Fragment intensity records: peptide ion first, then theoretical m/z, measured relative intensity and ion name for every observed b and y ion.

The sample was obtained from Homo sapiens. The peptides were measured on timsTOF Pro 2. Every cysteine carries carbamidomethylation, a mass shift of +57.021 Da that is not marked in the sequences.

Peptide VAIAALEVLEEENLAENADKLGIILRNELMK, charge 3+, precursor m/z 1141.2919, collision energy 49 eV
355.234  91 = b4
426.271  47 = b5
539.355  100 = b6
650.394  71 = y11^2
668.398  47 = b7
767.466  85 = b8
880.550  22 = b9
964.535  49 = y17^2
1078.099  87 = y19^2
1138.635  45 = b11
1142.620  47 = y20^2
1207.141  18 = y21^2
1271.663  20 = y22^2
1328.205  22 = y23^2
1377.739  75 = y24^2
1498.802  20 = y26^2

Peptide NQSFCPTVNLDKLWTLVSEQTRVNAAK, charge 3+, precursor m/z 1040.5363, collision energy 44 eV
330.141  42 = b3
403.230  67 = y4
477.209  14 = b4
637.240  51 = b5
708.894  20 = y13^2
801.934  59 = y14^2
934.409  88 = b8
1093.600  49 = y19^2
1103.580  58 = y10
1161.536  29 = b10
1193.658  16 = y21^2
1242.184  100 = y22^2
1322.200  49 = y23^2
1395.734  30 = y24^2
1416.781  74 = y13
1439.250  14 = y25^2
1602.860  30 = y14

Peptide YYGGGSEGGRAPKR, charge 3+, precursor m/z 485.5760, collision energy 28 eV
327.134  79 = b2
371.228  56 = y7^2
507.776  24 = y10^2
536.286  25 = y11^2
564.797  100 = y12^2
646.329  36 = y13^2
741.448  21 = y7

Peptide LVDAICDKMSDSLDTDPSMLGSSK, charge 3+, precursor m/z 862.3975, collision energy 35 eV
321.177  100 = y3
328.187  41 = b3
378.198  68 = y4
399.224  15 = b4
403.707  66 = y8^2
461.221  35 = y9^2
491.282  15 = y5
512.308  76 = b5
523.754  16 = b9^2
567.270  93 = b10^2
569.258  31 = y11^2
622.323  16 = y6
668.300  81 = b12^2
672.339  60 = b6
709.355  66 = y7
770.346  71 = y15^2
782.355  75 = b14^2
787.365  15 = b7
806.408  85 = y8
890.392  37 = b16^2
921.435  47 = y9
957.427  46 = y18^2
1022.482  87 = y10
1037.442  71 = y19^2
1129.503  74 = y21^2
1137.509  71 = y11
1187.016  56 = y22^2
1220.040  93 = b23^2
1236.551  57 = y23^2
1248.560  31 = b11
1335.592  41 = b12
1448.676  21 = b13
1563.703  34 = b14

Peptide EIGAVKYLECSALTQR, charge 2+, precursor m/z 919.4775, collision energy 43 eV
300.155  100 = b3
371.193  42 = b4
404.225  21 = y3
588.346  72 = y5
835.409  25 = y7
1240.599  21 = y10

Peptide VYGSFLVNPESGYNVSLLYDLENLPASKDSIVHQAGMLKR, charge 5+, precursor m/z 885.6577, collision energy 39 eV
263.139  12 = b2
407.193  44 = b4
470.761  24 = y8^2
520.295  12 = y9^2
547.338  23 = y4
554.261  24 = b5
604.360  61 = y5
620.353  24 = y11^2
667.345  87 = b6
675.397  16 = y6
766.413  46 = b7
785.430  58 = y14^2
803.456  12 = y7
820.949  49 = y15^2
869.475  45 = y16^2
880.456  41 = b8
940.515  53 = y8
983.039  38 = y18^2
1039.583  13 = y9
1047.560  100 = y19^2
1104.102  75 = y20^2
1161.615  53 = y21^2
1239.699  35 = y11
1243.147  40 = y22^2
1250.605  12 = b12
1299.689  12 = y23^2
1354.726  16 = y12
1413.668  26 = b13

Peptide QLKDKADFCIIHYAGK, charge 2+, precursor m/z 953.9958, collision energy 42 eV
438.235  71 = y4
485.272  63 = b4
575.294  97 = y5
613.367  63 = b5
946.499  100 = b8
1106.530  16 = b9
1108.561  18 = y9
1223.588  18 = y10
1422.720  31 = y12
1537.747  16 = y13

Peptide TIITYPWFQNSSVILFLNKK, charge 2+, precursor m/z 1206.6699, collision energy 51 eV
215.139  90 = b2
328.223  97 = b3
389.251  34 = y3
429.271  34 = b4
502.335  84 = y4
592.334  44 = b5
649.403  85 = y5
689.387  100 = b6
762.487  82 = y6
875.466  18 = b7
875.571  84 = y7
1061.672  33 = y9
1150.593  52 = b9
1262.747  92 = y11
1390.805  20 = y12